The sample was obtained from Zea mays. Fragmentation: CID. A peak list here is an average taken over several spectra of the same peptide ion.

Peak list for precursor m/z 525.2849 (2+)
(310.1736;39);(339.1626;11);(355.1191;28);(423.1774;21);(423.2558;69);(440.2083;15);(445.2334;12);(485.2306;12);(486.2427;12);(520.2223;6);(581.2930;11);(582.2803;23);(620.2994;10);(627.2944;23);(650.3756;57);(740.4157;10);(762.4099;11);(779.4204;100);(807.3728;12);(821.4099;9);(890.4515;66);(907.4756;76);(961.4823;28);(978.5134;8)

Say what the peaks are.
mz,ion
310.1736,y(2)
423.2558,y(3)
445.2334,y(7)-H2O++
485.2306,internal QENI
627.2944,b(6)
650.3756,y(5)
779.4204,y(6)
890.4515,y(7)-NH3
907.4756,y(7)
961.4823,y(8)-NH3
978.5134,y(8)

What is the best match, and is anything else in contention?
AAQENILYK, 99%

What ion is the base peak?
The m/z 779.4204 peak is y(6), meaning the last 6 residues (ENILYK), charge 1+.